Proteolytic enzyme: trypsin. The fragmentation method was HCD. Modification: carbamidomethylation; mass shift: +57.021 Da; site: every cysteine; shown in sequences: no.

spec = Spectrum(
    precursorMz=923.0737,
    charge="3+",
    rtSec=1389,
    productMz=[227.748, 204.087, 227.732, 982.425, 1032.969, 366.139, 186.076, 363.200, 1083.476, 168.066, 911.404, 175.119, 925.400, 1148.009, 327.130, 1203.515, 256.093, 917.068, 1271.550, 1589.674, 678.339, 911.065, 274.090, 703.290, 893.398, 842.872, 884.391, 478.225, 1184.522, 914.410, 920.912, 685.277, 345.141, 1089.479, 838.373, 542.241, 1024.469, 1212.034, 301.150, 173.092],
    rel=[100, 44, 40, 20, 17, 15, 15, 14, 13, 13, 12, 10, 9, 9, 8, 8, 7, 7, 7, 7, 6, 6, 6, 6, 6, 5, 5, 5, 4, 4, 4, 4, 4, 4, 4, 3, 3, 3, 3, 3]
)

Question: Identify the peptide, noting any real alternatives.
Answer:
#1 GDTAQTEPQHLSGSSSTTGSCSLDSTR | 99%

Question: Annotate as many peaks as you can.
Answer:
173.092: int TA
175.119: y1
256.093: b3-H2O
301.150: int TAQ
327.130: b4-H2O
345.141: b4
363.200: y3
478.225: y4
542.241: y10++
678.339: y6
685.277: b7-H2O
703.290: b7
838.373: y7
842.872: b17++
884.391: b18-H2O++
893.398: b18++
911.404: y18-H2O++
917.068: parent-H2O+++
925.400: y8
982.425: y9
1032.969: y20++
1083.476: y10
1148.009: y22++
1184.522: y11
1212.034: y23++
1271.550: y12
1589.674: y16